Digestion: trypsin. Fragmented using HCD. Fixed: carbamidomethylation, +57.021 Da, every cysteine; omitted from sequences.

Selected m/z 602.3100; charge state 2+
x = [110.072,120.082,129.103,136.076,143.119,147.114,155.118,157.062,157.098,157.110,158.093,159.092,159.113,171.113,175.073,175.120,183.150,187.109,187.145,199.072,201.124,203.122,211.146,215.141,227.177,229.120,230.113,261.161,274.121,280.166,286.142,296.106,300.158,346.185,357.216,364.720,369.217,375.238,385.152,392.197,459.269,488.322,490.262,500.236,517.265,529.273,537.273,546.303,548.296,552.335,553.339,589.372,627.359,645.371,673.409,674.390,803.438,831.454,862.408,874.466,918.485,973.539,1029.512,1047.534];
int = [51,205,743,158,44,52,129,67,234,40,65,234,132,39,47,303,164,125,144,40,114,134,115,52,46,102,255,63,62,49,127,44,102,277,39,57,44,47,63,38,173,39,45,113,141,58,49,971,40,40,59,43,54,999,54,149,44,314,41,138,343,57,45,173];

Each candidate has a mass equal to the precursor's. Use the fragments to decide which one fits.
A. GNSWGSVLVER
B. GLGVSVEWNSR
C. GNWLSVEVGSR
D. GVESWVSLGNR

Answer: D

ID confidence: 0.99
What each peak is:
m/z 175.120: y1 +R
m/z 346.185: y3 +GN
m/z 459.269: y4 +L
m/z 546.303: y5 +S
m/z 645.371: y6 +V
m/z 831.454: y7 +W
m/z 918.485: y8 +S
m/z 1047.534: y9 +E
m/z 157.098: b2 +GV
m/z 286.142: b3 +E
m/z 1029.512: b10
m/z 157.110: y1-H2O
m/z 158.093: y1-NH3
m/z 529.273: y5-NH3
m/z 627.359: y6-H2O
m/z 129.103: a2
m/z 143.119: internal LG-CO
m/z 159.113: internal VS-CO
m/z 171.113: internal LG
m/z 187.109: internal VS
m/z 201.124: internal SL
m/z 229.120: internal VE
m/z 274.121: internal SW
m/z 357.216: internal VSLG
m/z 159.092: imm W